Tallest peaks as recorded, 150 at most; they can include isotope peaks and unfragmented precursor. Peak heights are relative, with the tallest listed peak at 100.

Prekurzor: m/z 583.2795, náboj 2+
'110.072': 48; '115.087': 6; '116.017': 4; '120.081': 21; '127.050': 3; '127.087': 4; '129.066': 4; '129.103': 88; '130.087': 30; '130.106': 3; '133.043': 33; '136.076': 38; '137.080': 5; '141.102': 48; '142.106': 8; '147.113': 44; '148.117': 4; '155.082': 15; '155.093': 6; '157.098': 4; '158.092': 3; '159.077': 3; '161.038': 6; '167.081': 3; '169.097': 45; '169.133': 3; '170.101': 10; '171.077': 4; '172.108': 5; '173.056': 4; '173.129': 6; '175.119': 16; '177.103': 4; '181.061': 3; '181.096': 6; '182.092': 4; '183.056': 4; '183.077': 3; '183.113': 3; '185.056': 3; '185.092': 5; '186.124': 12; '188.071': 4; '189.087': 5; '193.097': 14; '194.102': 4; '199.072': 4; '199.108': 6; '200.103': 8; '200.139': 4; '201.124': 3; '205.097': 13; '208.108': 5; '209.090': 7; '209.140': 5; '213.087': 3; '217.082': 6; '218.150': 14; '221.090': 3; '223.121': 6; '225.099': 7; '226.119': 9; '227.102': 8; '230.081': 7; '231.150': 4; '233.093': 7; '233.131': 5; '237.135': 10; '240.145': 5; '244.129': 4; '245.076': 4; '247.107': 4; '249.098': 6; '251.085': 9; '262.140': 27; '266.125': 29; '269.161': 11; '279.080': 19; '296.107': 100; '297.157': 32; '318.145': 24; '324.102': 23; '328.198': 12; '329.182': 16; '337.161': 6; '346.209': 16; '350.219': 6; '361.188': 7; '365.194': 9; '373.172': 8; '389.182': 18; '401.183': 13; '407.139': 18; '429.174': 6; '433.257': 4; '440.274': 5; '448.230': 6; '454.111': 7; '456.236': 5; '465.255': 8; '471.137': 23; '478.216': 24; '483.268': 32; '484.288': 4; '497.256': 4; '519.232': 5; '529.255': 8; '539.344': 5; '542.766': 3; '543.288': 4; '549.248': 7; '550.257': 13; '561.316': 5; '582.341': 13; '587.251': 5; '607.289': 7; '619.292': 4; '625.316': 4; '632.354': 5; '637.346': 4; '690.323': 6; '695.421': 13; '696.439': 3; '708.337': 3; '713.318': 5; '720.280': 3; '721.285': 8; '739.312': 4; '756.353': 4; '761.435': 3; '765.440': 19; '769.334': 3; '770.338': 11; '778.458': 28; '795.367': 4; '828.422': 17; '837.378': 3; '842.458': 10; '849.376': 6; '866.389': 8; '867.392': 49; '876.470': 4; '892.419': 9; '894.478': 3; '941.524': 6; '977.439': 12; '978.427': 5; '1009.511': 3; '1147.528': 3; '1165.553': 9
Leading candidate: C(cam)YM(ox)LVHQAK
Confidence: almost certain
Elemental formula: C50H80N14O14S2
Monoisotopic mass: 1164.5420 Da
Share of listed intensity explained: 40%
Backbone bonds with an ion: 6 of 8
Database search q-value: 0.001
Neutral mass: 1164.544 Da
Residues the ladder does not order: C1-Y2, L4-V5
Ions assigned: 147.113 is y1, 218.150 is y2, 346.209 is y3, 483.268 is y4, 695.421 is y6, 842.458 is y7, 324.102 is b2, 471.137 is b3, 129.103 is y1-H2O, 130.087 is y1-NH3, 200.139 is y2-H2O, 201.124 is y2-NH3, 328.198 is y3-H2O, 329.182 is y3-NH3, 465.255 is y4-H2O, 778.458 is y7-CH4SO, 941.524 is y8-CH4SO, 407.139 is b3-CH4SO, 619.292 is b5-CH4SO, 756.353 is b6-CH4SO, 133.043 is a1, 296.107 is a2, 1165.553 is precursor, 337.161 is int(HQA), 350.219 is int(LVH), 365.194 is int(VHQ), 497.256 is int(M(ox)LVH), 110.072 is immonium H, 136.076 is immonium Y, 130.106 is y1-H2O isotope, 137.080 is immonium Y isotope, 148.117 is y1 isotope

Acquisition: Species listed for the study: Spodoptera frugiperda and Trichoplusia ni. Cleavage enzyme: trypsin. The peak lists were processed by MaxQuant, which moves fragments of known charge to their 1+ m/z.